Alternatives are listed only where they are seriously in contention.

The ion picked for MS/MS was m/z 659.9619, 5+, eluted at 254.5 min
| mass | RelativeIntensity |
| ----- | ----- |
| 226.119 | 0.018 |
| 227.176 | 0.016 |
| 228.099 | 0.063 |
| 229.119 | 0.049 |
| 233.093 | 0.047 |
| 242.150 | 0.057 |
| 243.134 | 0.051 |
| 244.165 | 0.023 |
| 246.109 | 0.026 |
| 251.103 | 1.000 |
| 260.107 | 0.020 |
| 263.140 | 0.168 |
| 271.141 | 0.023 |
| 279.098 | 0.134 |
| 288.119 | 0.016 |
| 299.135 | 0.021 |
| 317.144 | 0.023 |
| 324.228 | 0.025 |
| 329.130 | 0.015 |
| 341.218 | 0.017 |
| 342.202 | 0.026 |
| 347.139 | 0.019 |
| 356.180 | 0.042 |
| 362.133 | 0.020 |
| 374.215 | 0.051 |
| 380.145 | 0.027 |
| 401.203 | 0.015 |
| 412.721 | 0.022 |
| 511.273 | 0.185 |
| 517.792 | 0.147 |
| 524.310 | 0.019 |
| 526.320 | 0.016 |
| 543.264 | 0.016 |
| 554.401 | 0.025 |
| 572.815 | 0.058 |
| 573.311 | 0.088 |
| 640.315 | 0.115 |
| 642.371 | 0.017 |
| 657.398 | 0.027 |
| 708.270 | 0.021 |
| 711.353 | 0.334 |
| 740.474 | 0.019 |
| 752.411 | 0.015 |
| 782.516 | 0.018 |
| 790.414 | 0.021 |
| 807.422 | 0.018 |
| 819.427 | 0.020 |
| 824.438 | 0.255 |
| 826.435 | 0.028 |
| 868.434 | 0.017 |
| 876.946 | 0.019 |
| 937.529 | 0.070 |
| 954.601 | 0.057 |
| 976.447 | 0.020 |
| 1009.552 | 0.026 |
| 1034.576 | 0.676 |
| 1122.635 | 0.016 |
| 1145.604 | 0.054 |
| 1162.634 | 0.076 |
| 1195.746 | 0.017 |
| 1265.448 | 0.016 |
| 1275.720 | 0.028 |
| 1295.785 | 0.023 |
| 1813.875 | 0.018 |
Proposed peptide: DYTSGAMLTGELKKALIEVLQPLIAEHQAR
Estimated confidence: very likely, 90%
Alternative assignments: n/a
Elemental formula: C146H243N39O45S
Backbone bonds with an ion: 12 of 29
From protein: Tryptophan--tRNA ligase, cytoplasmic (WARS1, P23381)
Organism: Homo sapiens
Precursor neutral mass: 3294.773 Da
Residues the ladder does not order: D1-Y2, S4-I17, E18-V19, Q28-R30
Identified fragments: 226.119 = int QP, 227.176 = int LI, 228.099 = int TSG-H2O, 229.119 = int EV, 242.150 = int LQ, 243.134 = int EL, 246.109 = int TSG, 251.103 = a2, 260.107 = int GAM, 279.098 = b2, 288.119 = int TGE, 317.144 = int TSGA, 324.228 = int PLI, 341.218 = int VLQ, 342.202 = int IEV, 347.139 = int SGAM, 356.180 = y6++, 362.133 = b3-H2O, 374.215 = y3, 380.145 = b3, 401.203 = int LTGE, 412.721 = y7++, 511.273 = y4, 517.792 = y9++, 524.310 = int PLIAE, 572.815 = y10-H2O++, 573.311 = y10-NH3++, 640.315 = y5, 708.270 = b7-H2O, 711.353 = y6, 752.411 = y13++, 824.438 = y7, 937.529 = y8, 1034.576 = y9, 1145.604 = y10-NH3, 1162.634 = y10, 1275.720 = y11

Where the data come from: Species sampled: Homo sapiens. Sample conditions: material: colon mucosa biopsy (sigmoid); clinical group: ulcerative colitis (non-inflamed tissue); method: nanoLC C18, Q Exactive Plus, positive DDA, label-free. The proteins had been digested by trypsin. Method used for fragmentation: HCD.